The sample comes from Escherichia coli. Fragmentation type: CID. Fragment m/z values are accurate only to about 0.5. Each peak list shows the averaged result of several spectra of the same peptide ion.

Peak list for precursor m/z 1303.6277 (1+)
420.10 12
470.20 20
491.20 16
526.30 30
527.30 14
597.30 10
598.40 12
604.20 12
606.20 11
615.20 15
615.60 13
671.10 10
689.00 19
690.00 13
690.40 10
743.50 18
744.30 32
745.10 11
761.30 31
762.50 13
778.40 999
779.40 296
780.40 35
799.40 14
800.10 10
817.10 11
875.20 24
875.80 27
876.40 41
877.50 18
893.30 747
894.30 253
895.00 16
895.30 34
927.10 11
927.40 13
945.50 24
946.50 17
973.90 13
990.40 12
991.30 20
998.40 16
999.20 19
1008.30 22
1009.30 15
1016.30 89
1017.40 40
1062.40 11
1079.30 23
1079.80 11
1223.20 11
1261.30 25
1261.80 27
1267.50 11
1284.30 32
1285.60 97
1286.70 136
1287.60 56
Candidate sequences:
1. Q(pyro)IADDYQQALR, 99%
Mods: cyclisation to pyroglutamate on Q1
Molecular formula: C56H86N16O20
Calculated mass: 1302.6204 Da
Explained intensity: 72%
Cleavages seen: 5 of 10
Source protein: 6-phosphogluconate dehydrogenase, decarboxylating (gnd, P00350)
Residues: 395-405
Identified fragments: 778.40 = y6+ | 779.40 = y6+ 13C | 893.30 = y7+ | 894.30 = y7+ 13C | 1008.30 = y8+ | 1009.30 = y8+ 13C | 1016.30 = b9+ | 1017.40 = b9+ 13C | 1079.30 = y9+ | 1285.60 = precursor-H2O+